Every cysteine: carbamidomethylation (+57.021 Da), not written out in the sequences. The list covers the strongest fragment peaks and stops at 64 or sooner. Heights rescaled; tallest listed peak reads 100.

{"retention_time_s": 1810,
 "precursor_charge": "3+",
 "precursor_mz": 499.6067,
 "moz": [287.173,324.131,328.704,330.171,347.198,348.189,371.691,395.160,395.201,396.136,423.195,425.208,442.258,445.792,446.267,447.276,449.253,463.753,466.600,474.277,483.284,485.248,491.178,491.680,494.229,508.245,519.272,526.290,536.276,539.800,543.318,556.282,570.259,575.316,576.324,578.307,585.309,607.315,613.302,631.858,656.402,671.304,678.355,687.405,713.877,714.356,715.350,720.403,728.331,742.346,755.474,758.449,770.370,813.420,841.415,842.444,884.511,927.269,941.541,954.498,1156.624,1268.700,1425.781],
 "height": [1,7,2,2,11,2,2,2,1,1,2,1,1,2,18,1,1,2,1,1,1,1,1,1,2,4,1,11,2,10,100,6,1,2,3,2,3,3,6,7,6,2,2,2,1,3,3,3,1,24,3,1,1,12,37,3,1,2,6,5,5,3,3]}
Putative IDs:
  AYIAHGEVLPVATR	near certain
Mods: none | Mass error: -11.0 ppm | Matched intensity: 78% | Backbone bonds with an ion: 11 of 13 | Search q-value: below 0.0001 | Precursor neutral mass: 1495.798 Da
Ion assignments:
| m/z | ion |
|---|---|
| 347.198 | y3 +ATR |
| 446.267 | y4 +V |
| 543.318 | y5 +P |
| 656.402 | y6 +L |
| 328.704 | y6(2+) |
| 755.474 | y7 +V |
| 884.511 | y8 +E |
| 941.541 | y9 +G |
| 539.800 | y10(2+) +H |
| 575.316 | y11(2+) +A |
| 631.858 | y12(2+) +I |
| 1425.781 | y13 +Y |
| 348.189 | b3 +AYI |
| 556.282 | b5 +AH |
| 613.302 | b6 +G |
| 742.346 | b7 +E |
| 841.415 | b8 +V |
| 954.498 | b9 +L |
| 330.171 | y3-NH3 |
| 526.290 | y5-NH3 |
| 585.309 | a6 |
| 813.420 | a8 |
| 423.195 | internal-HGEV |
| 485.248 | internal-YIAH |

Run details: Proteolysis was carried out with trypsin.